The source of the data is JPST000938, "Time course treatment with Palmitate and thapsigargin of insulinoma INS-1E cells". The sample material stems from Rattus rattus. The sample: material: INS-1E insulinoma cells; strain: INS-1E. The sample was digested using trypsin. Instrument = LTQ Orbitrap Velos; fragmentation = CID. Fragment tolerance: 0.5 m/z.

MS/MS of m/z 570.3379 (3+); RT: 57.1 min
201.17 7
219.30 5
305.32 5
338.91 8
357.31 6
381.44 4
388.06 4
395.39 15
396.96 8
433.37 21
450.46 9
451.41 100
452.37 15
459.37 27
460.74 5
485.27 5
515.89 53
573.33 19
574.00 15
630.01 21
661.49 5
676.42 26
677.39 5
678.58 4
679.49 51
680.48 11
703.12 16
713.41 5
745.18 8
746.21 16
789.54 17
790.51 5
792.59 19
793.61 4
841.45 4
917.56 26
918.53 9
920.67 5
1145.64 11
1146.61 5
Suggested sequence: [iTRAQ8plex]-QQDLQLDLK[iTRAQ8plex]
Estimated probability: 99%
PTMs: an iTRAQ 8-plex tag on the N-terminus and an iTRAQ 8-plex tag on K9 | Molecular formula: C61[13C]14H129N19[15N]2O23 | Calculated monoisotopic mass: 1707.9981 Da | Share of listed intensity explained: 82% | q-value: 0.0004 | Protein match: WD repeat-containing protein 81 (Wdr81, D4A929) | Residues: 1432-1440
Explained peaks:
201.17 7 ?
219.30 5 ?
305.32 5 ?
338.91 8 ?
357.31 6 ?
381.44 4 ?
388.06 4 y4-H2O++
395.39 15 b4++
396.96 8 y4++
433.37 21 b1+
450.46 9 b5-H2O++
451.41 100 y1+
452.37 15 y1+ iso1
459.37 27 b5++
460.74 5 y5++
485.27 5 ?
515.89 53 b6++
573.33 19 b7++
574.00 15 ?
630.01 21 b8++ or y8-H2O++
661.49 5 y3-H2O+
676.42 26 b3+
677.39 5 b3+ iso1
678.58 4 ?
679.49 51 y3+
680.48 11 y3+ iso1
703.12 16 ?
713.41 5 ?
745.18 8 ?
746.21 16 ?
789.54 17 b4+
790.51 5 b4+ iso1
792.59 19 y4+
793.61 4 y4+ iso1
841.45 4 ?
917.56 26 b5+
918.53 9 b5+ iso1
920.67 5 y5+
1145.64 11 b7+
1146.61 5 b7+ iso1